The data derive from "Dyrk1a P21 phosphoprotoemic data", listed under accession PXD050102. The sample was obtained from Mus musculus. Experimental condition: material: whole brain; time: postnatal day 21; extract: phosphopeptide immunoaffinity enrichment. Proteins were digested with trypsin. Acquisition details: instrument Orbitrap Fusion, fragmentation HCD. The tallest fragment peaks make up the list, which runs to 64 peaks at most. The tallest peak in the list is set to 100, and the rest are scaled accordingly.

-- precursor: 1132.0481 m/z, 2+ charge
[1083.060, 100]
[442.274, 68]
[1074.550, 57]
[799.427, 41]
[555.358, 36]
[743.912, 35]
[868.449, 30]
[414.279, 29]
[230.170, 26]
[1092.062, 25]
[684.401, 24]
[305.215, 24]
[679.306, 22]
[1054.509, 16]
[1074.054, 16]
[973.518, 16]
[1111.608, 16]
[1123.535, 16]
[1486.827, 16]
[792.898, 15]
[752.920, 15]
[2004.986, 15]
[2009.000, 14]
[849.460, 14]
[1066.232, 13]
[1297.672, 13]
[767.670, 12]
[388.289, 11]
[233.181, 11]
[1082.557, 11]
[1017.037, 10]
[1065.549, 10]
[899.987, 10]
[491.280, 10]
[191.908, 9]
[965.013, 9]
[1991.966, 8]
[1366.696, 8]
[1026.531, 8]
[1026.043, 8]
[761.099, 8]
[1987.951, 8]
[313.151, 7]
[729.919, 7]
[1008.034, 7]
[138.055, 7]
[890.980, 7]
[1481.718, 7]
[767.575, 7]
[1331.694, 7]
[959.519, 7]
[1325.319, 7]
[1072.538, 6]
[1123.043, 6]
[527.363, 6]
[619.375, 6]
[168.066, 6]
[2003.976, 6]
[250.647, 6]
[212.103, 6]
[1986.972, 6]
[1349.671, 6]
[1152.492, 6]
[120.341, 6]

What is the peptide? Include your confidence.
{"[TMTpro]-HIEDS[Phospho]GEK[TMTpro]PNTFSN": "99%"}

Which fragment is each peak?
internal PN: 212.103
whole tag: 305.215
internal PNT: 313.151
a1: 414.279
b1: 442.274
a2: 527.363
b2: 555.358
internal GEK[TMTpro]: 619.375
y6: 679.306
b3: 684.401
b8-H3PO4(2+): 743.912
b8(2+): 792.898
b4: 799.427
b10-H3PO4(2+): 849.460
b5-H3PO4: 868.449
b11-H3PO4(2+): 899.987
b12-H3PO4(2+): 973.518
b13-H3PO4(2+): 1017.037
b7-H3PO4: 1054.509
p-H3PO4(2+): 1083.060
y7: 1111.608
p-H2O(2+): 1123.043
p-NH3(2+): 1123.535
b7: 1152.492
y9: 1297.672
y10-H3PO4: 1366.696
y11-H3PO4: 1481.718
b8-H3PO4: 1486.827

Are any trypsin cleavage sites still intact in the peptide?
Zero.